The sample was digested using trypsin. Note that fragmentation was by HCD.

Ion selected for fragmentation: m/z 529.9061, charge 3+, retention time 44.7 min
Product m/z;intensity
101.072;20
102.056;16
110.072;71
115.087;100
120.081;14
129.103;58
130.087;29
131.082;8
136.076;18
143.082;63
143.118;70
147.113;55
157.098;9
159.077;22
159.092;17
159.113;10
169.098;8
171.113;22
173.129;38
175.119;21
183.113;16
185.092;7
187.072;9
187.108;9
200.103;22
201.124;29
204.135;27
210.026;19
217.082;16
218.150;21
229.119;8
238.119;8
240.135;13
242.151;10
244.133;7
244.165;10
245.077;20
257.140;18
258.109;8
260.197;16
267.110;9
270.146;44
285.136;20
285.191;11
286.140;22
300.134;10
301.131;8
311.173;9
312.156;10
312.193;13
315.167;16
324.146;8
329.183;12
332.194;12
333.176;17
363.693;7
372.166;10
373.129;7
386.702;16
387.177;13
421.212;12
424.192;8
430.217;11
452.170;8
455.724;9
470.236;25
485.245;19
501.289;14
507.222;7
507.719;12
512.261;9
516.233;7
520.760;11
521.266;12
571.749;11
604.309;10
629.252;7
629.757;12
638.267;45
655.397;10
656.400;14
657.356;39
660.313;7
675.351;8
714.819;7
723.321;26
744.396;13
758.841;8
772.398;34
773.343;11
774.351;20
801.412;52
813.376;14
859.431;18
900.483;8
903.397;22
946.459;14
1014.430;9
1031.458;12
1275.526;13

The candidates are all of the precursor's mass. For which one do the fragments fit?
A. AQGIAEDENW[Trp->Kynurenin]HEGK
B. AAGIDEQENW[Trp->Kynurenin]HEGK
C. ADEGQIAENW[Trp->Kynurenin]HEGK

Best fit: B
b and y ions that find a matching peak: 9 for A, 15 for B and 10 for C.

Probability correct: 0.90
Labelled peaks: 147.113 (y1), 204.135 (y2), 333.176 (y3), 470.236 (y4), 660.313 (y5), 774.351 (y6), 903.397 (y7), 1031.458 (y8), 516.233 (y8^2), 1275.526 (y10), 638.267 (y10^2), 723.321 (y12^2), 758.841 (y13^2), 143.082 (b2), 200.103 (b3), 129.103 (y1-18), 130.087 (y1-17), 187.108 (y2-17), 315.167 (y3-18), 1014.430 (y8-17), 507.222 (y8-18^2), 507.719 (y8-17^2), 571.749 (y9-18^2), 629.757 (y10-17^2), 115.087 (a2), 242.151 (int AGI), 286.140 (int GID), 101.072 (imm Q), 102.056 (imm E), 110.072 (imm H), 159.092 (imm W)